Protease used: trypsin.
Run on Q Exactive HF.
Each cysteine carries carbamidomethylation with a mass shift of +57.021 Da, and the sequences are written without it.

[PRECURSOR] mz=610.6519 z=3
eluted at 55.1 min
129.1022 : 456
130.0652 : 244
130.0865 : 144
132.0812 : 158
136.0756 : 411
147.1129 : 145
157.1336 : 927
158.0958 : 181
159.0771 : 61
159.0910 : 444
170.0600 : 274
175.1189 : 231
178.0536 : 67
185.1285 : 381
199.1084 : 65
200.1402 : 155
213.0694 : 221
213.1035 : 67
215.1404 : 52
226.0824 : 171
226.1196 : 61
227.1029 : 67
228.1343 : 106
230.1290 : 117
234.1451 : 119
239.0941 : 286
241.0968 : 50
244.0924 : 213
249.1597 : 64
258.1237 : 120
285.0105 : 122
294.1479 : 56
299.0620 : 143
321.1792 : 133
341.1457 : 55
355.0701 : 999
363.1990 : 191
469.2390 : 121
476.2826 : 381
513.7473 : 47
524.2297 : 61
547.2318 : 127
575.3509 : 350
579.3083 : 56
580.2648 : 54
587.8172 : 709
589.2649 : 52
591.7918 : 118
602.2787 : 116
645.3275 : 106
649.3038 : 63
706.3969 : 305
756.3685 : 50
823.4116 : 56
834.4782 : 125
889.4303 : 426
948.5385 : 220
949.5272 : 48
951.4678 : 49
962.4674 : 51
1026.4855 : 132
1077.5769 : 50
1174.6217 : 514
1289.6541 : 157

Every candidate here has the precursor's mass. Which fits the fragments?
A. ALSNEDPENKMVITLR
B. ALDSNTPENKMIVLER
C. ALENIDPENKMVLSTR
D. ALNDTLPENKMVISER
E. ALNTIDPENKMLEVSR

Selected: C, ALENIDPENKMVLSTR. Totals of matched b and y ions: 3 for A, 4 for B, 14 for C, 3 for D and 3 for E.

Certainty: very strong, 99%
Fragment assignments:
- 175.1189: y1
- 363.1990: y3
- 476.2826: y4
- 575.3509: y5
- 706.3969: y6
- 834.4782: y7
- 948.5385: y8
- 1077.5769: y9
- 1174.6217: y10
- 587.8172: y10^2
- 1289.6541: y11
- 645.3275: y11^2
- 823.4116: y14^2
- 185.1285: b2
- 230.1290: y4-NH3^2
- 579.3083: y10-NH3^2
- 157.1336: a2
- 341.1457: PEN internal
- 469.2390: PENK internal